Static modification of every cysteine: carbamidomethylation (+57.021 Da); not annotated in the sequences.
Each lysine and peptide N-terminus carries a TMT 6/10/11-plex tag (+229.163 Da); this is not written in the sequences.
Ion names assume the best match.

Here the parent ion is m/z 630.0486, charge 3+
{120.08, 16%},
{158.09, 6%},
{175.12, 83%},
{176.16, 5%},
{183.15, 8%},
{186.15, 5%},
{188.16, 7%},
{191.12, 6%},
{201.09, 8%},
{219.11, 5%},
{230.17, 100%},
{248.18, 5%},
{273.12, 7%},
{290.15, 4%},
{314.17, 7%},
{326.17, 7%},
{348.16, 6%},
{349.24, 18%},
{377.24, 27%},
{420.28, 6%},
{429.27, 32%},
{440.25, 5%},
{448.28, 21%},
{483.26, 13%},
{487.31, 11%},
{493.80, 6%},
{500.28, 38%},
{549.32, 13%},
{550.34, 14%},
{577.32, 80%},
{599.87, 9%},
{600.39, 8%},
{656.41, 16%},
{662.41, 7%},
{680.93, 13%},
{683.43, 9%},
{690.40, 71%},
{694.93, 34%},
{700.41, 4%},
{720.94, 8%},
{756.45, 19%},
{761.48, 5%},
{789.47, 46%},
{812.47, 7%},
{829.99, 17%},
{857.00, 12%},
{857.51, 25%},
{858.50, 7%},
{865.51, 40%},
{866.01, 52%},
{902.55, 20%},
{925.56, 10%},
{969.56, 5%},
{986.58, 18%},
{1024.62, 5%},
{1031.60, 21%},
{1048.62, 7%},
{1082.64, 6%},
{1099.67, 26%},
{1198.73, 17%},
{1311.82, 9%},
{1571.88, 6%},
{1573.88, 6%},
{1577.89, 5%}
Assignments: 175.12 = y1, 290.15 = y2, 500.28 = y4, 429.27 = y5++, 986.58 = y6, 493.80 = y6++, 1099.67 = y7, 550.34 = y7++, 1198.73 = y8, 599.87 = y8++, 1311.82 = y9, 656.41 = y9++, 720.94 = y10++, 756.45 = y11++, 377.24 = b1, 448.28 = b2, 577.32 = b3, 690.40 = b4, 789.47 = b5, 902.55 = b6, 1031.60 = b7, 694.93 = b8++, 857.51 = b11++, 158.09 = y1-NH3, 273.12 = y2-NH3, 483.26 = y4-NH3, 969.56 = y6-NH3, 1082.64 = y7-NH3, 349.24 = a1, 420.28 = a2, 549.32 = a3, 662.41 = a4, 761.48 = a5, 201.09 = internal AE, 314.17 = internal AEL, 326.17 = internal PLD, 487.31 = internal EK, 600.39 = internal LEK, 683.43 = internal KPLD, 120.08 = imm(F), 230.17 = tag ion
Best match: FAELVLEKPLDR (99%)
Mods: only the fixed ones; Chemical formula: C82[13C]8H148N18[15N]2O23; Matched intensity: 79%; Residues the ladder does not order: P9-L10

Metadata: The sample was taken from Rattus norvegicus. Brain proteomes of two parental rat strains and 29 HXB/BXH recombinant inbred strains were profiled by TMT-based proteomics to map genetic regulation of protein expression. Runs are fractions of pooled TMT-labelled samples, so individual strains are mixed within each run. Conditions of this sample: material: whole brain. The protein sample was treated with trypsin for digestion. Peptides were fragmented with HCD and the spectra were recorded on Orbitrap Fusion.